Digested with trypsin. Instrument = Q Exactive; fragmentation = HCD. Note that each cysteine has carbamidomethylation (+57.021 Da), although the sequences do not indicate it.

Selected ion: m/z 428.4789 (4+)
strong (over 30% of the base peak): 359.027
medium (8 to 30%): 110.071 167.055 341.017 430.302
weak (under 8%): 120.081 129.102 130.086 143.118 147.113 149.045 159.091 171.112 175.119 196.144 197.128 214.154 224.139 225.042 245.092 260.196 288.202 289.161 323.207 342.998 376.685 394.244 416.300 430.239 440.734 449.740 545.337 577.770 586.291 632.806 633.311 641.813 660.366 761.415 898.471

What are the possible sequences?
1. QLVAQSWHTDEIRK	high

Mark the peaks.
y1 (147.113), y3 (416.300), y4 (545.337), y5 (660.366), y6 (761.415), y7 (898.471), y7(2+) (449.740), y9(2+) (586.291), y1-H2O (129.102), y1-NH3 (130.086), y7-H2O(2+) (440.734), y10-NH3(2+) (641.813), b2-H2O (224.139), b3-H2O (323.207), b4-H2O (394.244), a2 (214.154), immonium H (110.071), immonium W (159.091)

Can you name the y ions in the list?
y1, y3, y4, y5, y6, y7 and y9.

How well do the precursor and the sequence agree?
m/z (calc) = 428.4785; error = +0.9 ppm.

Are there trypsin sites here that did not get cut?
1 in total, after R13.

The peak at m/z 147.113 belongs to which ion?
m/z 147.113: y1, the last residue (K), charge 1+.